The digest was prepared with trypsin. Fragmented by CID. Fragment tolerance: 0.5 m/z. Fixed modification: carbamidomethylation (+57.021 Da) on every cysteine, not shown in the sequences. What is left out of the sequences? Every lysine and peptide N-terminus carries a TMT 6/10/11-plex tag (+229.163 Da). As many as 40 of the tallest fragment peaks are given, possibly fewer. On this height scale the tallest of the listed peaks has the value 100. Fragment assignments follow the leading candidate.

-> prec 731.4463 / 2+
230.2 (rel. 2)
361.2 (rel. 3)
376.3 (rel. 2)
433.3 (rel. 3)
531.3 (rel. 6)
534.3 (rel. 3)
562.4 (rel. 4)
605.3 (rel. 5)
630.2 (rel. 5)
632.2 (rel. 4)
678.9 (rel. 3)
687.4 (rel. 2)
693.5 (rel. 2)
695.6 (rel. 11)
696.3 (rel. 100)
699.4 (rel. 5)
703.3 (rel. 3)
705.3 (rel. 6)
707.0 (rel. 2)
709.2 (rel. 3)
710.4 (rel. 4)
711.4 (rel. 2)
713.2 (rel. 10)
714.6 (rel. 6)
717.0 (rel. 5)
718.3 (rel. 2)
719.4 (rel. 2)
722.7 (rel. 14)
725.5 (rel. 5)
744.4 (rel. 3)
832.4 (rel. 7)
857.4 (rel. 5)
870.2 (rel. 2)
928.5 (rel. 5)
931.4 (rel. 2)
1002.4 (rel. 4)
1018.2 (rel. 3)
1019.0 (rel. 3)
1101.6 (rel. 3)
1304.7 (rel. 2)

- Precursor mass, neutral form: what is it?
  (m/z − 1.00728) × 2 = 1460.878 Da.

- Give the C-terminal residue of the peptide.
  K, that is, lysine.

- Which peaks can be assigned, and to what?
  376.3 y1 +K, 433.3 y2 +G, 534.3 y3 +T, 605.3 y4 +A, 718.3 y5 +L, 832.4 y6 +N, 931.4 y7 +V, 1002.4 y8 +A, 1101.6 y9 +V, 361.2 b1 +M, 531.3 b3 +VA, 630.2 b4 +V, 744.4 b5 +N, 857.4 b6 +L, 928.5 b7 +A

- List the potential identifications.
  MVAVNLATGK
Estimated confidence: firm, 99%

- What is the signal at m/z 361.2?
  The peak at m/z 361.2 is the ion b1, which here means the first residue (M), charge 1+.

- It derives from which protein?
  RNA binding motif protein 6 (Rbm6, S4R1W5), residues 729 to 738.

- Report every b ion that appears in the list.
  b1, b3, b4, b5, b6 and b7.